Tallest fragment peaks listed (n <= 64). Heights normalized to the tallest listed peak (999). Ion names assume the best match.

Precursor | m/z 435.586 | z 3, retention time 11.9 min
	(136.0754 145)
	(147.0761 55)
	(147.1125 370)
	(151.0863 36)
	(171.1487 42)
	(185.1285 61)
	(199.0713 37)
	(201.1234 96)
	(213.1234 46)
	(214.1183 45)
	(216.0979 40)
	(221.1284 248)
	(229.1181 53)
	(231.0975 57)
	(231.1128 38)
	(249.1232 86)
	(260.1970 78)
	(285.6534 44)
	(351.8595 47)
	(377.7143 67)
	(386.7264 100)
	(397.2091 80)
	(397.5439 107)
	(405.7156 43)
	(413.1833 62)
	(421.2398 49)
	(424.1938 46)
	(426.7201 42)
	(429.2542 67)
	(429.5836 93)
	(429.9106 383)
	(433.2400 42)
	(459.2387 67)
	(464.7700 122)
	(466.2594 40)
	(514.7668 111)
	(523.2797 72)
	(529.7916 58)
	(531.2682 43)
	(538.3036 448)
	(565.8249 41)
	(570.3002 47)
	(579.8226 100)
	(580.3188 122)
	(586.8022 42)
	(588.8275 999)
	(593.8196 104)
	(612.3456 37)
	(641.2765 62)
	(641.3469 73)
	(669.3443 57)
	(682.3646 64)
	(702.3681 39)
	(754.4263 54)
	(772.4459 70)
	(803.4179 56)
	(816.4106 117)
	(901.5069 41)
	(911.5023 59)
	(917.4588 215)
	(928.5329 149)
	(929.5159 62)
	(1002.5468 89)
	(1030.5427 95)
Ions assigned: 147.1125 (y_1) | 260.1970 (y_2) | 429.2542 (y_7^2) | 928.5329 (y_8) | 464.7700 (y_8^2) | 538.3036 (y_9^2) | 588.8275 (y_10^2) | 466.2594 (b_8^2) | 523.2797 (b_9^2) | 579.8226 (b_10^2) | 911.5023 (y_8-NH3) | 529.7916 (y_9-NH3^2) | 580.3188 (y_10-NH3^2) | 213.1234 (b_2-NH3) | 514.7668 (b_9-NH3^2) | 429.5836 (parent-H2O^3) | 429.9106 (parent-NH3^3) | 214.1183 (int(VN)) | 221.1284 (int(TF-CO)) | 231.1128 (int(TF-H2O)) | 249.1232 (int(TF))
Possible identities:
1. KTFANRVNNLK (confidence 99%)
Modified residues: none
Elemental formula: C57H97N19O16
Backbone bonds with an ion: 7 of 10
Protein: Regulation of nuclear pre-mRNA domain-containing protein 2 (RPRD2, Q5VT52)
Measured neutral mass: 1303.736 Da
Stretches of unproven order: N5-N8

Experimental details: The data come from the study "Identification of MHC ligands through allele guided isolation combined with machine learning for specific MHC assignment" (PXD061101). Sampled organism(s): Homo sapiens. Sample conditions: strain: LP-1; material: cell line MHC class I immunopeptides; extract: 50% acetonitrile C18 elution. These are peptides measured without any protease digest. Setup: Q Exactive, HCD.